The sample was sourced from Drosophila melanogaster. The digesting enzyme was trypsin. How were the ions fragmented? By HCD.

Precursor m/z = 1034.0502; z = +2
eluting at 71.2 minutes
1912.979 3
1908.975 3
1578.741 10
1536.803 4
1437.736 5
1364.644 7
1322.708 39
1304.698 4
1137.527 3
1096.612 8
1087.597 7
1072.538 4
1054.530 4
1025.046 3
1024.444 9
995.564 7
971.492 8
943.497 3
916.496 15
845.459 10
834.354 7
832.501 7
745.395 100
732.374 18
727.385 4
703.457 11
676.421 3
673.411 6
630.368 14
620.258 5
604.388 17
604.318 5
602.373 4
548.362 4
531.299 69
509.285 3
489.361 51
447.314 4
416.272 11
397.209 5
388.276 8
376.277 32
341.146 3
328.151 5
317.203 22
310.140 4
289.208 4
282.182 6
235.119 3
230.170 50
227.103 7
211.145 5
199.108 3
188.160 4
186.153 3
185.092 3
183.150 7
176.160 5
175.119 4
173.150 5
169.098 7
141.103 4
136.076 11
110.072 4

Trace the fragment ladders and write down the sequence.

Precursor at m/z 1034.0502 and 2+, hence neutral mass 2066.086 Da.

Reading the y ions from the C-terminus, with water plus a proton (19.018) as the start:
y1 376.277: +357.259 = K(+229.16)
y2 489.361: +113.084 = L/I
y3 604.388: +115.027 = D
y4 703.457: +99.069 = V
y5 832.501: +129.044 = E
y6 995.564: +163.063 = Y
y7 1096.612: +101.048 = T
y9 1322.708: +226.096 = possibly E + P (order not shown)
y10 1437.736: +115.028 = D
y11 1536.803: +99.067 = V
What remains between the final y ion and the whole peptide (MH+)? 530.29 = unidentified residues

Here is the b series, read from the N-terminus and starting from a proton (1.007):
b1 317.203: +316.196 = S with the terminal +229.16
b2 416.272: +99.069 = V
b3 531.299: +115.027 = D
b4 630.368: +99.069 = V
b5 745.395: +115.027 = D
b7 971.492: +226.097 = possibly E + P (order not shown)
b8 1072.538: +101.046 = T
b10 1364.644: +292.106 = possibly E + Y (order not shown)
b12 1578.741: +214.097 = possibly D + V (order not shown)
From the final b ion to the whole peptide (MH+ minus water): 470.34 = possibly K(+229.16) + L/I (order not shown)

What the steps support is [TMT6plex]-SVDVD<gap 226.097>TYEVDLK[TMT6plex]; they leave the rest open. Each L may be isoleucine.

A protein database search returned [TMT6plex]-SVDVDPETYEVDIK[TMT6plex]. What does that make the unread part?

PE accounts for the 226.097 gap (calc. 226.095).
The peptide's calculated mass is 2066.083 Da.

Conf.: almost certain, 99%
Labelled peaks:
136.076  imm. Y
199.108  internal PE-CO
227.103  internal PE
230.170  cleaved tag
289.208  a1
310.140  internal PET-H2O
317.203  b1
328.151  internal PET
376.277  y1
388.276  a2
416.272  b2
489.361  y2
531.299  b3
602.373  a4
604.388  y3
620.258  internal PETYE
630.368  b4
703.457  y4
727.385  b5-H2O
745.395  b5
832.501  y5
943.497  a7
971.492  b7
995.564  y6
1025.046  precursor-H2O²⁺
1054.530  b8-H2O
1072.538  b8
1096.612  y7
1304.698  y9-H2O
1322.708  y9
1364.644  b10
1437.736  y10
1536.803  y11
1578.741  b12